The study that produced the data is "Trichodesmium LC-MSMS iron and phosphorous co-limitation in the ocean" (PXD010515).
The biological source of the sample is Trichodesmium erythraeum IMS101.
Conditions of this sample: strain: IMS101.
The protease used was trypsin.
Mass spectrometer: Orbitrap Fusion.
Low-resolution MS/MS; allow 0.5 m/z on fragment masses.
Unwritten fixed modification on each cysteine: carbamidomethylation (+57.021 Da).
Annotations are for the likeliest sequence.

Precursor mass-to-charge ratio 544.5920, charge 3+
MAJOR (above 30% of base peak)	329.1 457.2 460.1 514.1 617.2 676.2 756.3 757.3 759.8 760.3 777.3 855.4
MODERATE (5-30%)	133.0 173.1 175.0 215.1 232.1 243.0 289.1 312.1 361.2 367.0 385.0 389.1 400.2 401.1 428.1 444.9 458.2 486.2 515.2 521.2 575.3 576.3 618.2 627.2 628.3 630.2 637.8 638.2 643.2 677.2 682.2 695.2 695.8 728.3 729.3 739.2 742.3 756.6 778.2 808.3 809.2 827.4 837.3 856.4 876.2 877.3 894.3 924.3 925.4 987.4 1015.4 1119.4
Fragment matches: y1 +R = 175.0, y2 +G = 232.1, y3 +P = 329.1, y4 +A = 400.2, y5 +G = 457.2, y6 +C = 617.2, y7 +C = 777.3, y7++ = 389.1, y8 +V = 876.2, y11++ +RLE = 638.2, y12++ +D = 695.2, y13++ +E = 760.3, b2 +LE = 243.0, b4 +DR = 514.1, b5 +L = 627.2, b6 +E = 756.3, b7 +V = 855.4, b7++ = 428.1, b8 +C = 1015.4, y3-NH3 = 312.1, b7-H2O = 837.3, a4 = 486.2, a2 or y2-NH3 = 215.1, y5 isotope = 458.2, b4 isotope = 515.2, y6 isotope = 618.2, y7 isotope = 778.2, b7 isotope = 856.4, y8 isotope = 877.3
Assignment: LEDRLEVCCGAPGR
Match confidence: very strong, 99%
Runners-up: none found
Mods: only the fixed ones
Elemental formula: C65H110N22O23S2
Share of listed intensity explained: 60%
Cleavages seen: 13 of 13
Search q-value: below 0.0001
Protein: Lysozyme (Tery_4180, Q10X39)
Location: 282-295
Taxon: Trichodesmium erythraeum
Observed mass: 1630.754 Da
Residues whose order the peaks leave open: none